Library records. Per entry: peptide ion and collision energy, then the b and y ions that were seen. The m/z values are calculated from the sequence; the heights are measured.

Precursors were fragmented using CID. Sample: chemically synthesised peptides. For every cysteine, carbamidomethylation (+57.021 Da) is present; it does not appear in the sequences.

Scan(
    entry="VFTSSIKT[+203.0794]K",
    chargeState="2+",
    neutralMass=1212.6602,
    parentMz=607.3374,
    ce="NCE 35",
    peak_list={
    247.144: (5000, "b2"),
    348.192: (1400, "b3"),
    382.221: (2000, "b7^2+"),
    433.745: (400, "y6^2+"),
    435.224: (200, "b4"),
    484.269: (4299, "y7^2+"),
    522.256: (1801, "b5"),
    534.285: (500, "b8^2+"),
    557.803: (5898, "y8^2+"),
    579.335: (300, "y3"),
    635.340: (2000, "b6"),
    763.435: (2600, "b7"),
    866.483: (2500, "y6"),
    967.531: (10000, "y7"),
    1067.562: (2000, "b8"),
    1114.599: (400, "y8")
}
)

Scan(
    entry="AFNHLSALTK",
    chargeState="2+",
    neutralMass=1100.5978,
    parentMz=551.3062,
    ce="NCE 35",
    peak_list={
    219.113: (700, "b2"),
    248.160: (1400, "y2"),
    333.156: (200, "b3"),
    361.245: (600, "y3"),
    385.232: (1801, "y7^2+"),
    432.282: (900, "y4"),
    442.253: (10000, "y8^2+"),
    470.215: (1600, "b4"),
    478.253: (300, "b9^2+"),
    515.788: (2600, "y9^2+"),
    519.314: (5000, "y5"),
    583.299: (2500, "b5"),
    632.398: (5498, "y6"),
    670.331: (700, "b6"),
    741.368: (1100, "b7"),
    769.457: (4600, "y7"),
    854.452: (3101, "b8"),
    883.500: (3301, "y8"),
    955.500: (1600, "b9")
}
)

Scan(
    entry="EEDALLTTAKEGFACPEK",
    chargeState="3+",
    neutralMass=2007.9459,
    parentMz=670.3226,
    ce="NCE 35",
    peak_list={
    373.208: (600, "y3"),
    374.119: (100, "b3"),
    376.176: (300, "y6^2+"),
    404.687: (200, "y7^2+"),
    469.208: (200, "y8^2+"),
    533.239: (1801, "y4"),
    536.780: (100, "b10^2+"),
    558.241: (100, "b5"),
    568.774: (1200, "y10^2+"),
    604.276: (1500, "y5"),
    619.298: (3799, "y11^2+"),
    629.812: (300, "b12^2+"),
    726.364: (10000, "y13^2+"),
    738.864: (200, "b14^2+"),
    751.344: (900, "y6"),
    772.372: (100, "b7"),
    782.906: (3601, "y14^2+"),
    808.366: (1200, "y7"),
    818.424: (600, "y15^2+"),
    867.406: (100, "b16^2+"),
    875.938: (1801, "y16^2+"),
    931.927: (100, "b17^2+"),
    937.408: (1000, "y8"),
    940.459: (200, "y17^2+")
}
)

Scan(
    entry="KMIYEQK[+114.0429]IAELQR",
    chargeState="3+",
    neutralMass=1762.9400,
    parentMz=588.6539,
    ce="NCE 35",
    peak_list={
    175.119: (200, "y1"),
    260.143: (200, "b2"),
    303.178: (700, "y2"),
    365.216: (200, "y6^2+"),
    373.227: (1500, "b3"),
    416.262: (1801, "y3"),
    486.285: (1200, "y7^2+"),
    518.268: (2300, "b7^2+"),
    536.290: (1801, "b4"),
    545.304: (4700, "y4"),
    574.810: (2900, "b8^2+"),
    610.329: (700, "b9^2+"),
    614.836: (300, "y9^2+"),
    616.341: (10000, "y5"),
    665.333: (1600, "b5"),
    674.850: (500, "b10^2+"),
    696.367: (1200, "y10^2+"),
    729.425: (3701, "y6"),
    731.392: (900, "b11^2+"),
    752.910: (1300, "y11^2+"),
    793.391: (1500, "b6"),
    795.421: (900, "b12^2+"),
    818.430: (5801, "y12^2+"),
    971.563: (200, "y7"),
    1035.529: (300, "b7")
}
)

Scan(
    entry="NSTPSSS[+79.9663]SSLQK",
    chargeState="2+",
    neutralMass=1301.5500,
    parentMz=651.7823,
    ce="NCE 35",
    peak_list={
    202.082: (1200, "b2"),
    275.171: (300, "y2"),
    303.130: (1000, "b3"),
    388.255: (200, "y3"),
    452.195: (500, "y8^2+"),
    487.215: (100, "b5"),
    500.721: (2200, "y9^2+"),
    551.245: (2900, "y10^2+"),
    562.320: (100, "y5"),
    574.247: (200, "b6"),
    594.761: (1500, "y11^2+"),
    729.318: (400, "y6"),
    816.350: (600, "y7"),
    903.382: (600, "y8"),
    1000.435: (10000, "y9"),
    1101.482: (800, "y10"),
    1156.452: (200, "b11")
}
)

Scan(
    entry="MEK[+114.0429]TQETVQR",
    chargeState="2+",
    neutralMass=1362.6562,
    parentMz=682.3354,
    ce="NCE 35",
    peak_list={
    261.090: (900, "b2"),
    303.178: (2300, "y2"),
    402.246: (2400, "y3"),
    481.716: (100, "b7^2+"),
    503.294: (9702, "y4"),
    531.250: (200, "b8^2+"),
    552.294: (6802, "y8^2+"),
    604.276: (2300, "b4"),
    616.815: (800, "y9^2+"),
    632.336: (3701, "y5"),
    732.334: (900, "b5"),
    760.395: (3601, "y6"),
    861.442: (10000, "y7"),
    962.425: (400, "b7"),
    1061.493: (1400, "b8"),
    1103.580: (1300, "y8"),
    1189.552: (1300, "b9"),
    1232.623: (100, "y9")
}
)

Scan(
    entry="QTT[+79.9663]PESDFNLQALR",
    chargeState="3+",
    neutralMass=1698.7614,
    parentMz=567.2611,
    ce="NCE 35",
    peak_list={
    175.119: (200, "y1"),
    230.114: (300, "b2"),
    359.240: (200, "y3"),
    411.128: (100, "b3"),
    488.764: (400, "y8^2+"),
    532.280: (100, "y9^2+"),
    596.801: (600, "y10^2+"),
    600.383: (400, "y5"),
    714.426: (300, "y6"),
    724.255: (600, "b6"),
    735.835: (1801, "y12^2+"),
    786.359: (10000, "y13^2+"),
    839.282: (500, "b7"),
    861.494: (500, "y7"),
    976.521: (1200, "y8"),
    1341.536: (200, "b11")
}
)

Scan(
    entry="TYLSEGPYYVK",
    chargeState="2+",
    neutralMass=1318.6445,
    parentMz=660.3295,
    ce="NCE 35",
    peak_list={
    246.181: (400, "y2"),
    265.118: (2400, "b2"),
    378.202: (1700, "b3"),
    409.245: (600, "y3"),
    428.216: (100, "y7^2+"),
    465.234: (700, "b4"),
    471.732: (500, "y8^2+"),
    528.274: (1801, "y9^2+"),
    572.308: (700, "y4"),
    594.277: (3501, "b5"),
    609.806: (1200, "y10^2+"),
    651.298: (10000, "b6"),
    669.361: (1600, "y5"),
    726.382: (5400, "y6"),
    748.351: (300, "b7"),
    855.425: (2300, "y7"),
    911.415: (400, "b8"),
    942.457: (5601, "y8"),
    1055.541: (4900, "y9"),
    1074.478: (800, "b9"),
    1173.546: (700, "b10")
}
)

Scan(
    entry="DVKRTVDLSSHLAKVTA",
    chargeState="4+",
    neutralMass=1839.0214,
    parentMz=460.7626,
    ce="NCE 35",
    peak_list={
    191.103: (513, "y2"),
    215.103: (513, "b2"),
    301.697: (513, "y6^2+"),
    350.211: (513, "b6^2+"),
    370.227: (513, "y7^2+"),
    407.725: (1794, "b7^2+"),
    413.743: (4102, "y8^2+"),
    418.266: (769, "y4"),
    474.928: (256, "b13^3+"),
    489.303: (2820, "y5"),
    499.299: (513, "b4"),
    499.951: (1025, "y14^3+"),
    507.783: (256, "b9^2+"),
    513.801: (1282, "y10^2+"),
    517.626: (513, "b14^3+"),
    542.649: (10000, "y15^3+"),
    550.649: (513, "b15^3+"),
    551.299: (1538, "b10^2+"),
    571.314: (1025, "y11^2+"),
    575.672: (769, "y16^3+"),
    584.332: (1282, "b16^3+"),
    600.346: (513, "b5"),
    602.387: (2563, "y6"),
    619.828: (4102, "b11^2+"),
    620.848: (1025, "y12^2+"),
    711.889: (513, "b13^2+")
}
)

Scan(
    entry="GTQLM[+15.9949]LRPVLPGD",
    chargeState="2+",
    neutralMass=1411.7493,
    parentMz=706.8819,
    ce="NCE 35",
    peak_list={
    288.119: (4199, "y3"),
    401.203: (800, "y4"),
    547.254: (300, "b5"),
    563.818: (400, "y10^2+"),
    597.324: (1700, "y6"),
    611.852: (500, "b11^2+"),
    627.847: (300, "y11^2+"),
    640.363: (1200, "b12^2+"),
    660.339: (600, "b6"),
    678.371: (1300, "y12^2+"),
    753.425: (800, "y7"),
    816.440: (2100, "b7"),
    866.509: (500, "y8"),
    1012.561: (1200, "b9"),
    1013.545: (800, "y9"),
    1125.645: (10000, "b10"),
    1126.629: (5698, "y10")
}
)

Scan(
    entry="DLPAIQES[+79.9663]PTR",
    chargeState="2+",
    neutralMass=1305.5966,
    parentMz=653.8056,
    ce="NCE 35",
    peak_list={
    229.118: (100, "b2"),
    373.219: (300, "y3"),
    397.208: (300, "b4"),
    491.224: (1100, "y8^2+"),
    510.292: (700, "b5"),
    540.218: (10000, "y4"),
    596.292: (700, "y10^2+"),
    638.351: (300, "b6"),
    669.260: (300, "y5"),
    767.393: (200, "b7"),
    797.319: (400, "y6"),
    910.403: (300, "y7"),
    981.440: (200, "y8"),
    1078.493: (400, "y9")
}
)

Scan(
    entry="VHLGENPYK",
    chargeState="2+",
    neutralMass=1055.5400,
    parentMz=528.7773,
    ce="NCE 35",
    peak_list={
    237.135: (4900, "b2"),
    350.219: (3201, "b3"),
    374.193: (100, "b7^2+"),
    407.240: (600, "b4"),
    479.243: (6602, "y8^2+"),
    521.272: (500, "y4"),
    536.283: (400, "b5"),
    650.326: (800, "b6"),
    707.336: (5698, "y6"),
    820.420: (10000, "y7"),
    910.442: (600, "b8")
}
)

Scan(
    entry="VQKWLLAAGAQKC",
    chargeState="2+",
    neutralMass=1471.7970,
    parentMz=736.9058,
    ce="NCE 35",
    peak_list={
    228.134: (1100, "b2"),
    307.143: (1500, "y2"),
    356.229: (900, "b3"),
    384.742: (600, "b6^2+"),
    435.202: (700, "y3"),
    484.290: (300, "b9^2+"),
    506.239: (900, "y4"),
    519.808: (100, "b10^2+"),
    542.309: (4099, "b4"),
    559.295: (400, "y10^2+"),
    563.261: (6299, "y5"),
    583.838: (200, "b11^2+"),
    623.342: (9102, "y11^2+"),
    634.298: (6299, "y6"),
    647.885: (4500, "b12^2+"),
    655.393: (3899, "b5"),
    687.372: (900, "y12^2+"),
    705.335: (10000, "y7"),
    768.477: (5098, "b6"),
    818.419: (8501, "y8"),
    839.514: (4700, "b7"),
    910.551: (5601, "b8"),
    931.503: (8198, "y9"),
    967.572: (1200, "b9"),
    1038.609: (1899, "b10"),
    1117.582: (10000, "y10"),
    1166.668: (3201, "b11"),
    1245.677: (3899, "y11"),
    1294.763: (1500, "b12")
}
)

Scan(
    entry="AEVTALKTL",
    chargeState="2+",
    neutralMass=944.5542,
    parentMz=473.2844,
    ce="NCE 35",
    peak_list={
    201.087: (6802, "b2"),
    233.150: (5200, "y2"),
    273.186: (100, "y5^2+"),
    300.155: (4199, "b3"),
    357.213: (200, "b7^2+"),
    361.245: (4700, "y3"),
    373.245: (3000, "y7^2+"),
    401.203: (2300, "b4"),
    407.737: (1700, "b8^2+"),
    437.766: (300, "y8^2+"),
    545.366: (3899, "y5"),
    585.324: (5698, "b6"),
    646.413: (10000, "y6"),
    713.419: (4399, "b7"),
    745.482: (8101, "y7"),
    814.467: (4199, "b8")
}
)